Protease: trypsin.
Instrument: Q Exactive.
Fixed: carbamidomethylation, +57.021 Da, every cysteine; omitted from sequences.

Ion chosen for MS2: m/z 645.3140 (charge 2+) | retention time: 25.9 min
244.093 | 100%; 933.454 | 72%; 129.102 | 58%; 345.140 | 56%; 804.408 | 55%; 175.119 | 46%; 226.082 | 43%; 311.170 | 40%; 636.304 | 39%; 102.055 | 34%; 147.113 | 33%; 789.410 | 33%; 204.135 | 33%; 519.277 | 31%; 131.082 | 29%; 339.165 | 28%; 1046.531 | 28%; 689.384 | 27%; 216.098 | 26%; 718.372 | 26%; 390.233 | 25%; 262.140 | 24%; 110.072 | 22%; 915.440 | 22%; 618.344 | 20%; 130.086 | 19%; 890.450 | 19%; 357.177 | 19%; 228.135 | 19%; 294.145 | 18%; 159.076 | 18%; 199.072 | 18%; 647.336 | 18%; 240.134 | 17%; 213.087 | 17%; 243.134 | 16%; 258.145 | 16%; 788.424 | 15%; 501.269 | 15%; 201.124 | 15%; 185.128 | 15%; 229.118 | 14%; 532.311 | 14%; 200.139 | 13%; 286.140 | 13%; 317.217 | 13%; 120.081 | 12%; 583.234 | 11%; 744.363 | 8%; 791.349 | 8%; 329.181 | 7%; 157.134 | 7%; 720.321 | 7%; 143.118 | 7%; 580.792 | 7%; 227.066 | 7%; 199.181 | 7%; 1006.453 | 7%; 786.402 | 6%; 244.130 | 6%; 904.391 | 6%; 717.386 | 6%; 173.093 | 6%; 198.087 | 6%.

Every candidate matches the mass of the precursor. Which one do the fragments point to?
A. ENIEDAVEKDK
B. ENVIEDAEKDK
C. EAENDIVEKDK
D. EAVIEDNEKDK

A = ENIEDAVEKDK. Counting the matched b and y ions gives 12 for A, 7 for B, 6 for C and 5 for D.

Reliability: almost certain, 99%
Interpreted peaks: 102.055 [a1]; 129.102 [y1-H2O]; 130.086 [y1-NH3]; 147.113 [y1]; 200.139 [internal NI-CO]; 201.124 [internal VE-CO]; 216.098 [a2]; 226.082 [b2-H2O]; 227.066 [b2-NH3]; 228.135 [internal NI]; 229.118 [internal VE]; 240.134 [internal EK-H2O]; 243.134 [internal IE]; 244.093 [b2]; 244.130 [y2-H2O]; 258.145 [internal EK]; 262.140 [y2]; 286.140 [internal DAV]; 329.181 [a3]; 339.165 [b3-H2O]; 357.177 [b3]; 390.233 [y3]; 501.269 [y4-H2O]; 519.277 [y4]; 580.792 [y10(2+)]; 583.234 [b5-H2O]; 618.344 [y5]; 636.304 [prec-H2O(2+)]; 689.384 [y6]; 786.402 [y7-H2O]; 804.408 [y7]; 915.440 [y8-H2O]; 933.454 [y8]; 1046.531 [y9]